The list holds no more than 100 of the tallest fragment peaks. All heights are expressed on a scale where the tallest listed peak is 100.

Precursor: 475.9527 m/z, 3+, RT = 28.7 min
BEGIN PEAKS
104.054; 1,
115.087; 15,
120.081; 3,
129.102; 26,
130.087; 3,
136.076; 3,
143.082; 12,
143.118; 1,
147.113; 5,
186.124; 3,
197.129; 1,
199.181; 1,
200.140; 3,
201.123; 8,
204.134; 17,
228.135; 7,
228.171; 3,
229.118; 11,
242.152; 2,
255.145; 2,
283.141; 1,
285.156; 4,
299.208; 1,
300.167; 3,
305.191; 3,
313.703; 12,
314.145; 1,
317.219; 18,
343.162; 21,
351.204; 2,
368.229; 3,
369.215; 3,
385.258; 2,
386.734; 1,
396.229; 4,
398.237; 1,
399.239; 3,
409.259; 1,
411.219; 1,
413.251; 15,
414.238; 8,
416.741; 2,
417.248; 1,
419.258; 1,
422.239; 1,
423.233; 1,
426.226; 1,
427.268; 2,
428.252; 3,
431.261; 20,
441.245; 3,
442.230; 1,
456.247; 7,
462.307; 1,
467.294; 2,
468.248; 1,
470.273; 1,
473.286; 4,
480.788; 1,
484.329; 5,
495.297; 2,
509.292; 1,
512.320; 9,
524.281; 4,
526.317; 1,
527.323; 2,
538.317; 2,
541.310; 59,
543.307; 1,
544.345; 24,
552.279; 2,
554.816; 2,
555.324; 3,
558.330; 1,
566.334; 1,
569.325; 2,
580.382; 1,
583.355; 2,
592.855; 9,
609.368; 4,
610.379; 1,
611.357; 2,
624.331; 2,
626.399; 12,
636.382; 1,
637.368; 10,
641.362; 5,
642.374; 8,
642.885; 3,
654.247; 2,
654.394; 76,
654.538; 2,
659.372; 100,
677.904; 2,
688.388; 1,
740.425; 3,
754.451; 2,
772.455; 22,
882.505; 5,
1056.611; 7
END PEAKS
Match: AAVKGNILDLNLGK, 99%
Calculated mass: 1424.8351 Da | Mass error: +0.8 ppm | Share of listed intensity explained: 81% | Bond coverage: 13 of 13 | From protein: Large ribosomal subunit protein uL6 (rplF, B2UQM5) | Position in protein: 96-109 | Organism: Akkermansia muciniphila | Precursor neutral mass: 1424.836 Da
Annotated peaks: y1 at 147.113, y2 at 204.134, y3 at 317.219, y4 at 431.261, y5 at 544.345, y6 at 659.372, y7 at 772.455, y7 2+ at 386.734, y10 at 1056.611, y11 2+ at 592.855, y13 2+ at 677.904, b2 at 143.082, b3 at 242.152, b5 at 427.268, b6 at 541.310, b7 at 654.394, b9 at 882.505, b11 2+ at 555.324, y1-H2O at 129.102, y1-NH3 at 130.087, y2-H2O at 186.124, y3-H2O at 299.208, y4-H2O at 413.251, y4-NH3 at 414.238, y5-NH3 at 527.323, y6-H2O at 641.362, y7-H2O at 754.451, b5-H2O at 409.259, b6-NH3 at 524.281, b7-H2O at 636.382, b7-NH3 at 637.368, a2 at 115.087, a7 at 626.399, precursor-NH3 3+ at 470.273, NI-CO internal at 200.140, LD-CO internal at 201.123, NI internal at 228.135, VK internal at 228.171, LD internal at 229.118, GNI internal at 285.156, KGN internal at 300.167, DLN internal at 343.162, GNIL internal at 398.237, NILD internal at 456.247

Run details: Species sampled: Akkermansia muciniphila ATCC BAA-835. Sample details: strain: MucT (ATCC BAA-835); material: cells; medium: basal medium; treatment: vehicle control; time: 12 h. Cleaved with trypsin. Measured on Orbitrap Exploris 480 (HCD).